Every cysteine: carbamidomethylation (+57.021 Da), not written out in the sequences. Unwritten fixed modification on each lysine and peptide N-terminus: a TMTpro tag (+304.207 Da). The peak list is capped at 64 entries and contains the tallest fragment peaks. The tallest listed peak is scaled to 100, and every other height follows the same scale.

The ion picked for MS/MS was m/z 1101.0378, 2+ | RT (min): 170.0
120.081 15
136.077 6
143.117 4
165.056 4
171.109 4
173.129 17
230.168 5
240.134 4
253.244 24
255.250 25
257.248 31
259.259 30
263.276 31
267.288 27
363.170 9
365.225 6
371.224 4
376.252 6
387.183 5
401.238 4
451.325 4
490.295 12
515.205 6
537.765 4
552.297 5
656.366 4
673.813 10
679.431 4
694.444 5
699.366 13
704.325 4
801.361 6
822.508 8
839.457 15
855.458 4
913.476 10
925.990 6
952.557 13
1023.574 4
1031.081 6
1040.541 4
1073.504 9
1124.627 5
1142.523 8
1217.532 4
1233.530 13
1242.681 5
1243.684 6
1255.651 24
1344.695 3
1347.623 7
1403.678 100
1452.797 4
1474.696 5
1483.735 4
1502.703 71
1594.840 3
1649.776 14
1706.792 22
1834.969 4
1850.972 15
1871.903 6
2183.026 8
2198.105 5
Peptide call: ANPDPNCCLGVFGLSLY
Assignment confidence: 0.99
PTMs: only the fixed ones
Precursor mass error: -0.3 ppm
Share of listed intensity explained: 26%
Bonds covered: 9 of 16
Protein match: Transformer-2 protein homolog beta (Tra2b, G3HKN2)
Precursor neutral mass: 2200.061 Da
Fragment assignments:
* 120.081 = immonium F
* 136.077 = immonium Y
* 376.252 = b(1)
* 490.295 = b(2)
* 552.297 = y(5)
* 699.366 = y(6)
* 855.458 = y(8)
* 913.476 = b(6)
* 1073.504 = b(7)
* 1233.530 = b(8)
* 1502.703 = b(11)
* 1649.776 = b(12)
* 1706.792 = b(13)

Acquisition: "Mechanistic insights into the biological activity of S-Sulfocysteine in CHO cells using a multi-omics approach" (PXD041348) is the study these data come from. The sample originates from Cricetulus griseus. Proteins were digested with trypsin. Instrument for these spectra: timsTOF Pro.